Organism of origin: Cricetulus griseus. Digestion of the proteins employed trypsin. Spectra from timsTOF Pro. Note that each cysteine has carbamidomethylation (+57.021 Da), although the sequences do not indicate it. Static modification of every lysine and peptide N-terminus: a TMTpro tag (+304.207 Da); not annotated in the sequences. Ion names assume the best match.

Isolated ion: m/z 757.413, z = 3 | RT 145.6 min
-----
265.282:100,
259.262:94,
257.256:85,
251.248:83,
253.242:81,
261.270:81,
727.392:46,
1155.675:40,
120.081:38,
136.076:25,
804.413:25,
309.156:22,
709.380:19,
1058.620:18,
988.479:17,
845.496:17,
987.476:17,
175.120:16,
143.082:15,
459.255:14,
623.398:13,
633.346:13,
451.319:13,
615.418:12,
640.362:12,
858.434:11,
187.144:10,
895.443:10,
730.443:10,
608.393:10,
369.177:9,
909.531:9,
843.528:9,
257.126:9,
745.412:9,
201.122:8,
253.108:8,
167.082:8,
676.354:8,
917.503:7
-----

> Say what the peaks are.
ion	m/z
immonium F	120.081
y1	175.120
y5	615.418
b3	640.362
b4-H2O	709.380
b4	727.392
y6	730.443
y7	843.528
b5	858.434
b6	987.476
b6 13C	988.479
y10	1058.620
y11	1155.675

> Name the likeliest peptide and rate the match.
STFSMEQPGGTLDLTLIR
Confidence in the match: fairly high, 90%

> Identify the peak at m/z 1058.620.
m/z 1058.620: y10, the last 10 residues (GGTLDLTLIR), charge 1+.

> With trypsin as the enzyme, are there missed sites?
Missed cleavages: none.

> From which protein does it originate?
Transcription intermediary factor 1-beta (Trim28, A0A9J7GN51), residues 1047 to 1064; the same sequence is also encoded elsewhere (other genes: 2).

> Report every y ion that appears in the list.
y1, y5, y6, y7, y10 and y11.